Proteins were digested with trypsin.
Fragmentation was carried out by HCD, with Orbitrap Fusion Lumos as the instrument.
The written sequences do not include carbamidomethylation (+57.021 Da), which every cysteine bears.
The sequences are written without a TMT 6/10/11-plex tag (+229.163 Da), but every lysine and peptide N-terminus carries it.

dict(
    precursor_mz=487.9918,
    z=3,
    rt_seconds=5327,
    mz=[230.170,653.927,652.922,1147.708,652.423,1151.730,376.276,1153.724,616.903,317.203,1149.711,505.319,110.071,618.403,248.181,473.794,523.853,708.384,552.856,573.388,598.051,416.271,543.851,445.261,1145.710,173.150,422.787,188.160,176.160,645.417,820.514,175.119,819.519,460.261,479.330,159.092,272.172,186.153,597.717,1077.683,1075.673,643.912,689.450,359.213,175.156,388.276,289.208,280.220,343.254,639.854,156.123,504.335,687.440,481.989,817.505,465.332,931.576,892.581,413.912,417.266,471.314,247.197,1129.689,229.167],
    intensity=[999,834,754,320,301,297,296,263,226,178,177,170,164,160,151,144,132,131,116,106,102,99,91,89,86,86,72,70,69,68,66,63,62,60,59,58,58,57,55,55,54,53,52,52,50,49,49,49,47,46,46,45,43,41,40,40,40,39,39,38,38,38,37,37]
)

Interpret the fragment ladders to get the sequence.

The 3+ precursor ion, m/z 487.9918, has neutral mass 1460.954 Da.

The y series is read from the C-terminus and starts from water plus a proton (19.018):
y1 376.276: +357.258 = K(+229.16)
y2 505.319: +129.043 = E
y3 618.403: +113.084 = L/I
From the end of the y ladder to the whole peptide (MH+): 843.56 = a stretch that the mass alone does not identify

b series from the N-terminal end, starting value H+ (1.007):
b1 317.203: +316.196 = S with the terminal +229.16
b2 416.271: +99.068 = V

Joining the ladders at b 416.271 and y 618.403: 428.29 = a gap, perhaps A + K(+229.16)

That gives SV<428.29>LEK; these steps do not settle the rest. Leu and Ile weigh the same, so both are written L.

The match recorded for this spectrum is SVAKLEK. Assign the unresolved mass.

AK(+229.16) weighs 428.295, for the gap of 428.29.
Whole peptide: calculated 1460.953 Da, measured 1460.954.

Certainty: 95%
Assignments: [(230.17, "tag ion"), (376.28, "y1"), (317.20, "b1"), (505.32, "y2"), (618.40, "y3"), (523.85, "y5^2+"), (573.39, "y6^2+"), (416.27, "b2"), (543.85, "b6^2+"), (422.79, "b4^2+"), (479.33, "b5^2+"), (388.28, "a2"), (289.21, "a1"), (481.99, "precursor-H2O^3+")]